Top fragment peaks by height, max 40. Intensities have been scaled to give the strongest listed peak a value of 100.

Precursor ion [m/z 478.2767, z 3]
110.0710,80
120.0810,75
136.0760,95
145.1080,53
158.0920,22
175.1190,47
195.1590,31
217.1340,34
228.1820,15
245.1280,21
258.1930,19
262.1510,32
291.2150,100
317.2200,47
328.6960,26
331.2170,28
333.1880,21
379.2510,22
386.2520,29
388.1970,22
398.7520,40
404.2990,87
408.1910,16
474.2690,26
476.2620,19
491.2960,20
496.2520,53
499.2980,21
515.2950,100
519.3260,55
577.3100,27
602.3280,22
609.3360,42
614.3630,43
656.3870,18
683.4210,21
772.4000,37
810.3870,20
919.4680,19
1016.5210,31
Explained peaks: y1 at 175.1190 | y3 at 333.1880 | y4 at 496.2520 | y5 at 609.3360 | y6 at 772.4000 | y7 at 919.4680 | y8 at 1016.5210 | b3^2 at 331.2170 | y1-17 at 158.0920 | internal-PFY at 408.1910 | immonium F at 120.0810 | immonium Y at 136.0760 | cleaved tag at 145.1080
Sequence: (+144.10)-K(+144.10)PFYLYTGR (99%)
Formula: C64[13C]6H105N15[15N]2O15
Precursor mass error: -2.5 ppm
Backbone bonds with an ion: 7 of 8
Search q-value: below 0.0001
Protein: Tryptophan--tRNA ligase, cytoplasmic (Wars1, P32921)
Location: 158-166
Measured neutral mass: 1431.808 Da
Residues whose order the peaks leave open: T7-G8

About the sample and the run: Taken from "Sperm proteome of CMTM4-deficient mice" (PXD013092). The biological source of the sample is Mus musculus. Sample details: material: sperm; itraq mix: Cmtm4 knockout and wild type. Digestion was done with trypsin. MS used: Q Exactive.